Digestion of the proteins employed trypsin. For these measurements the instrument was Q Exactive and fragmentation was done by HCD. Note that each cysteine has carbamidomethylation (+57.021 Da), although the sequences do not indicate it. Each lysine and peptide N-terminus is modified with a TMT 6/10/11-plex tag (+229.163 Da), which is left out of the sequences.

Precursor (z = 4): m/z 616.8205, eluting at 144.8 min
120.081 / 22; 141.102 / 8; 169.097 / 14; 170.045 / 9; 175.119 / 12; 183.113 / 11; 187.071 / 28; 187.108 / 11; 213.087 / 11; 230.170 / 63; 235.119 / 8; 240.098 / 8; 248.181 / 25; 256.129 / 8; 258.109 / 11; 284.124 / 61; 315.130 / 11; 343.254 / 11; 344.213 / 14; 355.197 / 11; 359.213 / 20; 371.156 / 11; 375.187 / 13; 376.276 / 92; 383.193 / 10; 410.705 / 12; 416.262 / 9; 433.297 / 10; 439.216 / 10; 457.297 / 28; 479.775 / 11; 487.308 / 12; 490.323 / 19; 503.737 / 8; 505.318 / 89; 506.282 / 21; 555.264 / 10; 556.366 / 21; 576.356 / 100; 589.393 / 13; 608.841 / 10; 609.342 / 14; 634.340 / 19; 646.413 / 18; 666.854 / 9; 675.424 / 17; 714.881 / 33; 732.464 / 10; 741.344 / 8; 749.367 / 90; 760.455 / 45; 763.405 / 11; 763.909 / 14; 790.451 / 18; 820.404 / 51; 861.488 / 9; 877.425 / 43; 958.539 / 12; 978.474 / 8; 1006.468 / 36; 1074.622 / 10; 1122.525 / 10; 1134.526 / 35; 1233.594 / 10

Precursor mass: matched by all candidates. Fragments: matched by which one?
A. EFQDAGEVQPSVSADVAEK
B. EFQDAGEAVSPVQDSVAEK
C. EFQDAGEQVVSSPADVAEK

Select C (EFQDAGEQVVSSPADVAEK). Matched b and y ions: 14 for A, 11 for B and 17 for C.

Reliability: 0.99
Fragment matches:
120.081,immonium F
141.102,PA-CO internal
169.097,PA internal
187.071,DA internal
187.108,VS internal
230.170,intact tag
240.098,EQ-H2O internal
256.129,SPA internal
258.109,EQ internal
284.124,PAD internal
315.130,QDA internal
359.213,b1
371.156,SPAD internal
376.276,y1
383.193,PADV internal
479.775,y7^2+
487.308,y2-H2O
505.318,y2
506.282,b2
576.356,y3
634.340,b3
675.424,y4
749.367,b4
790.451,y5
820.404,b5
861.488,y6
877.425,b6
958.539,y7
978.474,a7
1006.468,b7
1134.526,b8
1233.594,b9